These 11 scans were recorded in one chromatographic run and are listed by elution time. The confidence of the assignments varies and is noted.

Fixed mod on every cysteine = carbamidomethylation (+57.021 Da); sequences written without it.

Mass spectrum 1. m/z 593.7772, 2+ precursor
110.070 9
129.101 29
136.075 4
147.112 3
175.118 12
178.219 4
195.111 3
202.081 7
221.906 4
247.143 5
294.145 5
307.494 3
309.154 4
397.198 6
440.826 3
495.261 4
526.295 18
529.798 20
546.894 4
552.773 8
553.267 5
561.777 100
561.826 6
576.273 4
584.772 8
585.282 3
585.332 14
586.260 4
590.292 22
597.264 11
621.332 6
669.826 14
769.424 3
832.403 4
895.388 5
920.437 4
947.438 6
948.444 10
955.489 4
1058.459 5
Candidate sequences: {"KYSW[+31.9898]PAQM[+15.9949]K": 0.90}
Modified residues: dioxidation on W4 and oxidation on M8 | Elemental formula: C53H79N13O16S | Calculated monoisotopic mass: 1185.5488 Da | Mass error: -7.6 ppm | Source protein: Uncharacterized protein (Fjoh_2897, A5FFV3) | Taxon: Flavobacterium johnsoniae
Explained peaks: y1 147.112, y2 294.145, y5 590.292, y7 895.388, y8 1058.459, b4 597.264, y1-H2O 129.101, y5-CH4SO 526.295, parent-CH4SO²⁺ 561.777, parent-H2O²⁺ 584.772, immonium Y 136.075

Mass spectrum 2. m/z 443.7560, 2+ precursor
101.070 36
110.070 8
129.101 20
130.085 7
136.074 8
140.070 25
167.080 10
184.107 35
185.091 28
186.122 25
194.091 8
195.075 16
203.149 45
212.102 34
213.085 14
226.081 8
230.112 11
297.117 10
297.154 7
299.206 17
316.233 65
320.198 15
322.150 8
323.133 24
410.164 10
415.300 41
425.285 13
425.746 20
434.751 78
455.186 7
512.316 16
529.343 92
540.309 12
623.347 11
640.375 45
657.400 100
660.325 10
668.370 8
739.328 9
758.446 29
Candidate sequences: {"QTQNVLR[+28.0313]": 0.90}
Modified residues: dimethylation on R7 | Elemental formula: C37H67N13O12 | Calculated monoisotopic mass: 885.5032 Da | Mass error: -6.5 ppm | Source protein: Glutamate racemase (murI, A5FJA0) | Taxon: Flavobacterium johnsoniae
Explained peaks: y1 203.149, y2 316.233, y3 415.300, y4 529.343, y5 657.400, y6 758.446, b2 230.112, y1-NH3 186.122, y2-NH3 299.206, y4-NH3 512.316, y5-NH3 640.375, b2-H2O 212.102, b2-NH3 213.085, b4-NH3 455.186, a1 101.070, parent-H2O²⁺ 434.751

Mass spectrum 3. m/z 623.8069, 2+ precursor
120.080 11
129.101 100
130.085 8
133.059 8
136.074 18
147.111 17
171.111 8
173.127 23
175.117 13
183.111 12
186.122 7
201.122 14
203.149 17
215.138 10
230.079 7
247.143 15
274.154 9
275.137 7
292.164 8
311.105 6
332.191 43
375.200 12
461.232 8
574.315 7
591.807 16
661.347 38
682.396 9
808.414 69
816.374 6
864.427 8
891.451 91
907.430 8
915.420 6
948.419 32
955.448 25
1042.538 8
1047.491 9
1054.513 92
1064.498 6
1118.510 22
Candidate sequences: {"KYM[+15.9949]FSLEER[+28.0313]": 0.90}
Modified residues: oxidation on M3 and dimethylation on R9 | Elemental formula: C56H87N13O17S | Calculated monoisotopic mass: 1245.6064 Da | Mass error: -5.7 ppm | Source protein: Phosphopantetheine adenylyltransferase (coaD, A5FGN1) | Taxon: Flavobacterium johnsoniae
Explained peaks: y1 203.149, y2 332.191, y3 461.232, y4 574.315, y5 661.347, y6 808.414, y7 955.448, y8 1118.510, b2 292.164, b7 915.420, y1-NH3 186.122, y7-CH4SO 891.451, y8-CH4SO 1054.513, b2-H2O 274.154, b2-NH3 275.137, b3-CH4SO 375.200, parent-CH4SO²⁺ 591.807, immonium F 120.080, immonium Y 136.074

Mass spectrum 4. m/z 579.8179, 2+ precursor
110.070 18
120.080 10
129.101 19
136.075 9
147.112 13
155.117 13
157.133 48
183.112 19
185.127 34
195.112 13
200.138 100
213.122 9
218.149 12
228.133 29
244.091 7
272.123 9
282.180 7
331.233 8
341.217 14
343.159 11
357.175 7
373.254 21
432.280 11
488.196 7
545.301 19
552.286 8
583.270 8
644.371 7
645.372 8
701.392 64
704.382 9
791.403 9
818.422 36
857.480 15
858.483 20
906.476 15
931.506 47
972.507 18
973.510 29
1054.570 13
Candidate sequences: {"NLLNEE[+14.0157]TLAK": 0.45, "NLLNE[+14.0157]ETLAK": 0.45}
Source protein: Tyrosine--tRNA ligase (tyrS, A5FMI1) | Taxon: Flavobacterium johnsoniae
Explained peaks for the leading candidate: y1 147.112, y2 218.149, y3 331.233, y4 432.280, y6 704.382, y7 818.422, y8 931.506, b2 228.133, b3 341.217, y1-H2O 129.101, a2 200.138, LNE internal 357.175, NEE[+14.0157]T internal 488.196

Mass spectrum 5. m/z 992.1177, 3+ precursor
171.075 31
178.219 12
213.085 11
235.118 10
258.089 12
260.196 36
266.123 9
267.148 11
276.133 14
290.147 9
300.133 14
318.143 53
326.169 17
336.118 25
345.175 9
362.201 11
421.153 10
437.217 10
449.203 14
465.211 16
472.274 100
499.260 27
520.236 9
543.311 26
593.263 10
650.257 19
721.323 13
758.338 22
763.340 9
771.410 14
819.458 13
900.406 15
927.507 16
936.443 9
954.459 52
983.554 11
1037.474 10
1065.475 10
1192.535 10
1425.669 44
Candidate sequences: {"[+42.0106]-GAFFANPCYTQIHPTCIPVSGDHQSK": 0.40}
Explained peaks: y3 362.201, y4 499.260, y7 758.338, y9 954.459, y13 1425.669, b2 171.075, b3 318.143, b4 465.211, y3-NH3 345.175, y9-H2O 936.443, b3-H2O 300.133, a3 290.147, a4 437.217, PCY internal 421.153, PVSGDH internal 593.263, PCYTQ internal 650.257, PCYTQI internal 763.340

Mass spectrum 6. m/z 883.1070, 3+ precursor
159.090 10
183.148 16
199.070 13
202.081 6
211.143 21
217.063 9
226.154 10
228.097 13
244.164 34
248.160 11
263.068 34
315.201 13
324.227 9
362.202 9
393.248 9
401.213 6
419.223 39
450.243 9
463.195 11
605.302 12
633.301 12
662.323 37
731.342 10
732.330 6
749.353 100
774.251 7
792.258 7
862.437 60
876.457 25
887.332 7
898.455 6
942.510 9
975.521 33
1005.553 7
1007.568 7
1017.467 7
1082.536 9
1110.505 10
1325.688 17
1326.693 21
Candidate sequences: {"M[+15.9949]DSNSTLPLLSFPSHKPYW[+15.9949]VAPK": 0.35}
Explained peaks: y2 244.164, y3 315.201, y7 876.457, y11 1325.688, b2 263.068, y2-H2O 226.154, b2-CH4SO 199.070, immonium W 159.090, y11 iso1 1326.693

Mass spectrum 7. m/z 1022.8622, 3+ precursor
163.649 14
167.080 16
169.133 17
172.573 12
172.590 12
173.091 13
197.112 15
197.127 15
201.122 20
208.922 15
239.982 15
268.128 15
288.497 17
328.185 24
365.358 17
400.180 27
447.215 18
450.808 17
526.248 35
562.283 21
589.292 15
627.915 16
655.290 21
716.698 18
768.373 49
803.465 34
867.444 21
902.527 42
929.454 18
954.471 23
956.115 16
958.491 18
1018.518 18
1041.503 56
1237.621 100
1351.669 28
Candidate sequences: {"VKLAYDLVVN[+0.9840]GVGTPSTNPVSSVLESYEK": 0.85}
Modified residues: deamidation on N10 | Elemental formula: C137H220N32O47 | Calculated monoisotopic mass: 3065.5809 Da | Mass error: -5.2 ppm | Source protein: 2,3-bisphosphoglycerate-independent phosphoglycerate mutase (gpmI, A5FJ26) | Taxon: Flavobacterium johnsoniae
Explained peaks: y4 526.248, y5 655.290, y6 768.373, y7 867.444, y8 954.471, y9 1041.503, y11 1237.621, y12 1351.669, b7 803.465, b8 902.527, y10-NH3²⁺ 562.283, PV-CO internal 169.133, PV internal 197.127, DLV internal 328.185, PSTN internal 400.180

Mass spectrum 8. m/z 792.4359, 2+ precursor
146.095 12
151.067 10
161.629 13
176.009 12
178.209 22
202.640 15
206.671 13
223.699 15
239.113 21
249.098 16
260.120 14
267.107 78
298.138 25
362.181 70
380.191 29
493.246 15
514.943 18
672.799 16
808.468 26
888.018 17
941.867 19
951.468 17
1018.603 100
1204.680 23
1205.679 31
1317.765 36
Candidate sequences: {"HELWPIPTFFIR[+28.0313]": 0.35}
Explained peaks: y6 808.468, y8 1018.603, y9 1204.680, y10 1317.765, b2 267.107, b3 380.191, b2-H2O 249.098, b3-H2O 362.181, a2 239.113, PTFF internal 493.246, y9 iso1 1205.679

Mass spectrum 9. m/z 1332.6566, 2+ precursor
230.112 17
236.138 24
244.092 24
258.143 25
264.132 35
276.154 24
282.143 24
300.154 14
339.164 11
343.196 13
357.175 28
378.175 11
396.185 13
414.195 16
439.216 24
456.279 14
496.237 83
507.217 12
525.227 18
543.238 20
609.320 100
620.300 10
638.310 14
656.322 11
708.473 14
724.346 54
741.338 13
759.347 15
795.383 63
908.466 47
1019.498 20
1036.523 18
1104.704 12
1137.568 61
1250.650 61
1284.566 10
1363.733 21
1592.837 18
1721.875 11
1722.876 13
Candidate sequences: {"[+42.0106]-EKNELSAEETQILTQLADLGYEK": 0.50, "EK[+42.0106]NELSAEETQILTQLADLGYEK": 0.35}
Source protein: Phosphoenolpyruvate carboxylase (Fjoh_2806, A5FG47) | Taxon: Flavobacterium johnsoniae
Explained peaks for the leading candidate: y2 276.154, y3 439.216, y4 496.237, y5 609.320, y6 724.346, y7 795.383, y8 908.466, y9 1036.523, y10 1137.568, y11 1250.650, y12 1363.733, y14 1592.837, y15 1721.875, b2 300.154, b3 414.195, b4 543.238, b5 656.322, y2-H2O 258.143, y9-NH3 1019.498, b2-H2O 282.143, b3-H2O 396.185, b4-H2O 525.227, b5-H2O 638.310, TQ internal 230.112, NE internal 244.092, NEL-H2O internal 339.164, TQI internal 343.196, NEL internal 357.175, TQIL internal 456.279, y15 iso1 1722.876

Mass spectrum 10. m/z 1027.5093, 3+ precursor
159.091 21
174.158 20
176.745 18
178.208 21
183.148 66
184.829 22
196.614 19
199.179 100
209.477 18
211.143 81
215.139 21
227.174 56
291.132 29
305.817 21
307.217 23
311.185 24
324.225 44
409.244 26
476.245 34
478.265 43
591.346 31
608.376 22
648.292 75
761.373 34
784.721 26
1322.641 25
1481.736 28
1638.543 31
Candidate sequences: {"LIGNPIIWN[+0.9840]GESQITGDIM[+15.9949]HLIGDNNTK": 0.55}
Explained peaks: y4 476.245, y6 648.292, y7 761.373, b2 227.174, b6 608.376, b5-NH3 478.265, b6-NH3 591.346, a2 199.179, PI-CO internal 183.148, PI internal 211.143, IT internal 215.139, PII internal 324.225, immonium W 159.091

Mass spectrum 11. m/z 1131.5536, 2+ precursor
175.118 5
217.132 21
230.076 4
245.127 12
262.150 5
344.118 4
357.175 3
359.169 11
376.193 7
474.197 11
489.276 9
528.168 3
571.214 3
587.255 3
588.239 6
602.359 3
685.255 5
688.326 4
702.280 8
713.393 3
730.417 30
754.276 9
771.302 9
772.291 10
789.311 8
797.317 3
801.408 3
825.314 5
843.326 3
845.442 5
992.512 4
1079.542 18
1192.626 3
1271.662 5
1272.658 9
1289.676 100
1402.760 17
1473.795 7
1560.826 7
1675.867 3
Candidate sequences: {"[+26.0157]-AFNDNNSALPISFDQILNSR": 0.70}
Explained peaks: y1 175.118, y2 262.150, y3 376.193, y4 489.276, y5 602.359, y6 730.417, y7 845.442, y8 992.512, y9 1079.542, y10 1192.626, y11 1289.676, y12 1402.760, y13 1473.795, y14 1560.826, b2 245.127, b3 359.169, b4 474.197, b5 588.239, b6 702.280, b7 789.311, y6-NH3 713.393, y11-H2O 1271.662, y11-NH3 1272.658, b5-NH3 571.214, b6-NH3 685.255, b7-H2O 771.302, b7-NH3 772.291, b8-NH3 843.326, a2 217.132, ND internal 230.076, NDN internal 344.118, DQI internal 357.175, PISFDQ internal 688.326

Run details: The sample material stems from Flavobacterium johnsoniae UW101. Experimental condition: strain: UW101; material: soluble fraction; extract: SDS-PAGE gel bands, trypsin digest. Proteolysis was carried out with trypsin. Instrument | Orbitrap Fusion Lumos.